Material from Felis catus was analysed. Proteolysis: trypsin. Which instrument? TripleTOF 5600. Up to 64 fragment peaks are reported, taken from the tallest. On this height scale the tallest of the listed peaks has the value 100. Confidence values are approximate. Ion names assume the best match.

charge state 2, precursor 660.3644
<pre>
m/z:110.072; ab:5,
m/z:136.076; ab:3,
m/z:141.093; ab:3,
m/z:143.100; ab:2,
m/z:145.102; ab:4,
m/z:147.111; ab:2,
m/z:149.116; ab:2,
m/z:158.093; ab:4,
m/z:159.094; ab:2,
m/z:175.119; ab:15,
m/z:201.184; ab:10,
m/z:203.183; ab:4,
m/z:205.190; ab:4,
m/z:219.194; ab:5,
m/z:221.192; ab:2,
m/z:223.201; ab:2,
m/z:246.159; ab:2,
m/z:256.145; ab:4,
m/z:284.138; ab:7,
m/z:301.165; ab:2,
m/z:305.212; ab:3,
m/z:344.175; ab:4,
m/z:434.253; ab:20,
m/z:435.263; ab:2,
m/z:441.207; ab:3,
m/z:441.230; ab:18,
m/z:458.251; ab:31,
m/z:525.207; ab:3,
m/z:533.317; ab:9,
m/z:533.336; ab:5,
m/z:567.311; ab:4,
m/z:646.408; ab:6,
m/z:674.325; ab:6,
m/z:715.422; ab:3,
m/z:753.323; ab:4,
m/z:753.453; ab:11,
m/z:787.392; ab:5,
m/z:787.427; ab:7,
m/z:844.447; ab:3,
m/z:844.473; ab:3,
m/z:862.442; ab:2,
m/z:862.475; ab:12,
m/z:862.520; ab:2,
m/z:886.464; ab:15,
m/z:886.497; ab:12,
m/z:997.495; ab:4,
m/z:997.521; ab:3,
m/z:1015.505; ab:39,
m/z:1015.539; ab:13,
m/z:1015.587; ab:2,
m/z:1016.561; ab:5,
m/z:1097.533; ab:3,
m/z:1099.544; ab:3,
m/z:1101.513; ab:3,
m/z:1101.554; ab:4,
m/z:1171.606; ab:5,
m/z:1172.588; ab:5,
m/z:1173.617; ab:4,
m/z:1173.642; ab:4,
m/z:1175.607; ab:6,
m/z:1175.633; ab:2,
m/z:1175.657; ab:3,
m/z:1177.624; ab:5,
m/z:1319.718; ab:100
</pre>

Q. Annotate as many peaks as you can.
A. 158.093 = y1-17 | 159.094 = imm W | 175.119 = y1 | 305.212 = intact tag | 344.175 = y2-17 | 434.253 = b1 | 441.230 = y3-17 | 458.251 = y3 | 533.317 = b2 | 646.408 = b3 | 674.325 = y5 | 715.422 = b4-18 | 844.473 = b5-18 | 862.475 = b5 | 886.464 = y7 | 1319.718 = prec

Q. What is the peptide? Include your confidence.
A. [iTRAQ8plex]-EVLSEPWR (prob. 98%)